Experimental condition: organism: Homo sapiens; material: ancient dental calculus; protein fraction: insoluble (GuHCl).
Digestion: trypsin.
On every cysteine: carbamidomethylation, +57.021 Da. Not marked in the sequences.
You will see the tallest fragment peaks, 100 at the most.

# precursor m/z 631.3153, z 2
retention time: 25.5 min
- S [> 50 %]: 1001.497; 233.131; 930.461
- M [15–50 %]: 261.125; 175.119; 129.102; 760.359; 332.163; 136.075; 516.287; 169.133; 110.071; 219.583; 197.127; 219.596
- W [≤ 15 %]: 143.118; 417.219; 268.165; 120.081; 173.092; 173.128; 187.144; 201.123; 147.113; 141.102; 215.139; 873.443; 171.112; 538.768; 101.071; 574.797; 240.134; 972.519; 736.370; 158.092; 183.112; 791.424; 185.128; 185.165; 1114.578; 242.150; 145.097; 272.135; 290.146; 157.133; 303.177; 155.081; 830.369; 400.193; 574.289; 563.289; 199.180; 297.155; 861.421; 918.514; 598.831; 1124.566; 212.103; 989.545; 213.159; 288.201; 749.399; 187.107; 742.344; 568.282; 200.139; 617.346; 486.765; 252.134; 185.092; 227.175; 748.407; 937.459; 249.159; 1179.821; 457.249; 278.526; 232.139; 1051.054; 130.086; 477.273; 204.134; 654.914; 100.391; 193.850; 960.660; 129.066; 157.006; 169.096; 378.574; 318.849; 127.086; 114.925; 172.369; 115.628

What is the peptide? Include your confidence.
M(+15.99)LAGLEDVNAGR - 99%

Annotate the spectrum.
y10: 1001.497
a2: 233.131
y9: 930.461
b2: 261.125
y1: 175.119
y7: 760.359
b3: 332.163
y5: 516.287
b2-64: 197.127
internal GL-28: 143.118
y4: 417.219
b3-64: 268.165
y8: 873.443
internal GL: 171.112
internal AG-28: 101.071
y1-17: 158.092
internal LA: 185.128
y11: 1114.578
internal LAG: 242.150
internal LA-28: 157.133
y3: 303.177
y4-17: 400.193
y7-18: 742.344
y2: 232.139
internal AG: 129.066

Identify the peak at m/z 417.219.
m/z: 417.219 | Ion: y4 | Description: the last 4 residues (NAGR), charge 1+

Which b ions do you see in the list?
b2 and b3.